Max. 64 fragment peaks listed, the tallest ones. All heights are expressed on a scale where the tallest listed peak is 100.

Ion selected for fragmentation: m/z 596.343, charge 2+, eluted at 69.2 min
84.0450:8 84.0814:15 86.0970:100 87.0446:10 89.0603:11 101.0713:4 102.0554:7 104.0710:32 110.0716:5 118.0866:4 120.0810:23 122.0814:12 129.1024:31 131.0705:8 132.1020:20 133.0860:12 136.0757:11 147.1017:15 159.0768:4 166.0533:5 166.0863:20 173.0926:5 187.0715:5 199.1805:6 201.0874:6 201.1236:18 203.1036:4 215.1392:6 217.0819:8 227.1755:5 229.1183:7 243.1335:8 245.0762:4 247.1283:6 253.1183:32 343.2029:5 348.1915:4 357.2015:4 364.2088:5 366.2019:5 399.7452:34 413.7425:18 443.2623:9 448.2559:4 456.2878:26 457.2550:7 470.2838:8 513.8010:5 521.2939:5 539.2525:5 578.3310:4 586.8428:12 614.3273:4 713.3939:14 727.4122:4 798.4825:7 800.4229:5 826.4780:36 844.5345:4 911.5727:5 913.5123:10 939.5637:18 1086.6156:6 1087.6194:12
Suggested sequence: REKEAVILSF (confident, 98%)
Chemical formula: C54H90N14O16 | Calculated mass: 1190.6659 Da | Matched intensity: 44% | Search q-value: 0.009
Assigned peaks:
Imm-E-18	84.0450
Imm-K-17	84.0814
Imm-L/I	86.0970
Imm-E	102.0554
Imm-F	120.0810
y1	166.0863
y2	253.1183
y3-18	348.1915
b6^2	357.2015
y3	366.2019
b7^2	413.7425
b8^2	470.2838
b9^2	513.8010
b5	614.3273
b6	713.3939
a7	798.4825
b7	826.4780
a8	911.5727
b8	939.5637

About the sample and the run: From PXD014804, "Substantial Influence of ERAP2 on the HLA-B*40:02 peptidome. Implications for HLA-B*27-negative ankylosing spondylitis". Taxon: Homo sapiens. The study asks how the aminopeptidase ERAP2 shapes the peptide repertoire presented by HLA-B*40:02, an MHC class I allele linked to ankylosing spondylitis. HLA-B*40:02-bound peptides from wild-type and CRISPR ERAP2-knockout C1R-B*40:02 transfectant cells were compared by label-free quantitative LC-MS/MS, with three independent preparations per cell line. The sample: strain: HMy2.C1R transfected with HLA-B*40:02; material: B lymphoblastoid cells; extract: HLA class I-bound peptides (W6/32 immunoaffinity, acid elution). These are peptides measured without any protease digest. Acquired on Q Exactive with HCD.